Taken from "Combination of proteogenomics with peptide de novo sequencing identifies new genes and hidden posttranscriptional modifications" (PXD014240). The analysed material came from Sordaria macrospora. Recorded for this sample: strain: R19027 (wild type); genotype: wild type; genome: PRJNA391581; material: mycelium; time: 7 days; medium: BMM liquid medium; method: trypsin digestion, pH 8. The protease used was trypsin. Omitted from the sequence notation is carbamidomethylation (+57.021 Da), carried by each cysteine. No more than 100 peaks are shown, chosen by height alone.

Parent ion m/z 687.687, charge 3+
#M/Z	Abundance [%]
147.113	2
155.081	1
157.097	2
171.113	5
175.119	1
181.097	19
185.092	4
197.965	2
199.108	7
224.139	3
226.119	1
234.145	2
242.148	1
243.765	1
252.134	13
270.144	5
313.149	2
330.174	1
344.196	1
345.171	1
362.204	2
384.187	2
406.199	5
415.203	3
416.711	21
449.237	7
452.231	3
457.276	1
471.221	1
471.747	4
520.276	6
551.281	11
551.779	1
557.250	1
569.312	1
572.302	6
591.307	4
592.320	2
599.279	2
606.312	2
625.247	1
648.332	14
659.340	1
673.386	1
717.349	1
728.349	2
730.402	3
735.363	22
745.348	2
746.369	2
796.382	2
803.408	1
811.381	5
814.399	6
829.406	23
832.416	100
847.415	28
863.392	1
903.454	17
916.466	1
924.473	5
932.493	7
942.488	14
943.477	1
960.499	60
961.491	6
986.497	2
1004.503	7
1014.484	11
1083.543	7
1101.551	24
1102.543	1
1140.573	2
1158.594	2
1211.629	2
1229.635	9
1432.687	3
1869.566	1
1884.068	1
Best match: KGSIADSSTLPTAPSGAASQSK
Confidence: secure, 99%
Elemental formula: C85H145N25O34; Intensity explained: 86%; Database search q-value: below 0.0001; Organism: Sordaria macrospora
Annotation: 147.11 y1 +K | 234.15 y2 +S | 362.20 y3 +Q | 449.24 y4 +S | 520.28 y5 +A | 591.31 y6 +A | 648.33 y7 +G | 735.36 y8 +S | 832.42 y9 +P | 416.71 y9^2 | 903.45 y10 +A | 452.23 y10^2 | 1004.50 y11 +T | 1101.55 y12 +P | 551.28 y12^2 | 457.28 b5 | 572.30 b6 +D | 659.34 b7 +S | 330.17 b7^2 | 746.37 b8 +S | 847.42 b9 +T | 960.50 b10 +L | 1158.59 b12 +PT | 1229.64 b13 +A | 344.20 y3-H2O | 717.35 y8-H2O | 814.40 y9-H2O | 986.50 y11-H2O | 1083.54 y12-H2O | 829.41 b9-H2O | 415.20 b9-H2O^2 | 942.49 b10-H2O | 943.48 b10-NH3 | 471.75 b10-H2O^2 | 1211.63 b13-H2O | 606.31 b13-H2O^2 | 157.10 int. PS-CO | 171.11 int. PT-CO | 181.10 int. PT-H2O | 185.09 int. PS | 199.11 int. PT | 252.13 int. PTA-H2O | 270.14 int. PTA | 313.15 int. APSG | 384.19 int. PSGAA | 471.22 int. PSGAAS | 551.78 y12^2+i